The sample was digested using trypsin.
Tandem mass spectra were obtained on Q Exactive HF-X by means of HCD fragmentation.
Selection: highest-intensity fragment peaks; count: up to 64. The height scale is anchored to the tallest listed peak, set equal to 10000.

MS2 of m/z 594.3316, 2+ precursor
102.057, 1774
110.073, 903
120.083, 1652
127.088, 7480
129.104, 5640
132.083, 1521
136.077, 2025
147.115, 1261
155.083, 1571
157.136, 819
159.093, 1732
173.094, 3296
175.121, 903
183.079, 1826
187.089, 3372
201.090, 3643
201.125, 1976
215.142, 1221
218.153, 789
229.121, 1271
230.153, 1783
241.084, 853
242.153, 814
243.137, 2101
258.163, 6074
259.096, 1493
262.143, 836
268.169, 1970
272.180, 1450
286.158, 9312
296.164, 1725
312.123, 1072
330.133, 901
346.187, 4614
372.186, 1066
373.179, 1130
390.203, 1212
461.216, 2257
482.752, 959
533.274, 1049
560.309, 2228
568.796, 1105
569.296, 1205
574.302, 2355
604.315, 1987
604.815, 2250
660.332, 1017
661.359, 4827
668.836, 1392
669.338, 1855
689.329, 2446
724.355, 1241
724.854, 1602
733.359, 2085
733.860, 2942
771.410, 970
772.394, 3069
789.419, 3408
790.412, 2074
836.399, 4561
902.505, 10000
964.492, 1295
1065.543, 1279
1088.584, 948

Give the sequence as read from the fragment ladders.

At charge 2+, a precursor m/z of 594.3316 gives a neutral mass of 1186.649 Da.

Start at 19.018 (water plus a proton) and follow the y series from the C-terminus:
y1 147.115: +128.097 = K
y2 262.143: +115.028 = D
y3 390.203: +128.060 = Q
y5 560.309: +170.106 = perhaps A + V, or G + L/I (order unknown)
y6 661.359: +101.050 = T
y7 789.419: +128.060 = Q
y8 902.505: +113.086 = L/I
y9 1088.584: +186.079 = W
Gap between the last y ion and the whole peptide (MH+): 99.07 = V

Reading, N- to C-terminus: VWLQT[170.106 Da]QDK (unresolved stretches are given as masses). Each L may be isoleucine.

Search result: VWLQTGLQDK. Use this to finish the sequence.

Gap 170.106 -> GL (170.106)
Calculated mass 1186.635 Da; observed 1186.649 Da.

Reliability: confident, 99%
Ion assignments: 129.104 is y1-H2O | 147.115 is y1 | 159.093 is W immonium | 258.163 is a2 | 262.143 is y2 | 286.158 is b2 | 373.179 is y3-NH3 | 390.203 is y3 | 560.309 is y5 | 661.359 is y6 | 771.410 is y7-H2O | 772.394 is y7-NH3 | 789.419 is y7 | 902.505 is y8 | 1088.584 is y9
Looks chimeric with: EAIEEAATKFDIDGNR (3+), giving 175.121 is y1 | 201.090 is b2 | 346.187 is y3 | 461.216 is y4 | 574.302 is y5 | 689.329 is y6 | 836.399 is y7 | 964.492 is y8 | 1065.543 is y9